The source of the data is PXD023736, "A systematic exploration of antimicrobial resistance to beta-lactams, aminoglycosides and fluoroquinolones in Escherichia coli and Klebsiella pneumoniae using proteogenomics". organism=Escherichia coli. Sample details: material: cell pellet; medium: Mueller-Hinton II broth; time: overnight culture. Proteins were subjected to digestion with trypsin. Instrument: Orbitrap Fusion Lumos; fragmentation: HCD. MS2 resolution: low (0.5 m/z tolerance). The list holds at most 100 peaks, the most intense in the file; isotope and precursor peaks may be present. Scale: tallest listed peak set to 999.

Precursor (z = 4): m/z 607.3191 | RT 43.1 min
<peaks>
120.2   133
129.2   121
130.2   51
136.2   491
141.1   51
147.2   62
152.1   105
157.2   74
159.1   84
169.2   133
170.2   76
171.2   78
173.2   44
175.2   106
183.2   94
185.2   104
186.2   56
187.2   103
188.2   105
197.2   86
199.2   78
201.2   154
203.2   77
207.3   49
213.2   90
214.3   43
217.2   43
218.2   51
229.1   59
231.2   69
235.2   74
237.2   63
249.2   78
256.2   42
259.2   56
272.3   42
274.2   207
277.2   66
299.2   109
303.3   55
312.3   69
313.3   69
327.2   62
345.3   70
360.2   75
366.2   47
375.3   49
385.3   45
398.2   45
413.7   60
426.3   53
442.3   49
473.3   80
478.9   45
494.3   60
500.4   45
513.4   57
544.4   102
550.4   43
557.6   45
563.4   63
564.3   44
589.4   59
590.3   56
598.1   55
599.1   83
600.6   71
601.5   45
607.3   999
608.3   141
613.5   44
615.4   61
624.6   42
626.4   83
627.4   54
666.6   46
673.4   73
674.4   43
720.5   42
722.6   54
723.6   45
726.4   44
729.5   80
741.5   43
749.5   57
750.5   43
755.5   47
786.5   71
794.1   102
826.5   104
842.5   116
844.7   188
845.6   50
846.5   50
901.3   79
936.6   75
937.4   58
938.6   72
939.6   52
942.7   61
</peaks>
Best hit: EVYYALTEEEKEGVLEQLKR - 99%
Mods: none
Chemical formula: C108H172N26O37
Monoisotopic mass: 2425.2377 Da
Precursor mass error: +4.0 ppm
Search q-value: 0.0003
Order not fixed by the main ion series: E1-V2, K11-E12, G13-V14, Q17-L18
Annotation:
175.2,y(1)
303.3,y(2)
544.4,y(4)
673.4,y(5)
786.5,y(6)
942.7,y(8)
600.6,y(10)^2
729.5,y(12)^2
794.1,y(13)^2
844.7,y(14)^2
901.3,y(15)^2
936.6,y(16)^2
229.1,b(2)
626.4,b(5)
201.2,a(2)
136.2,Y immonium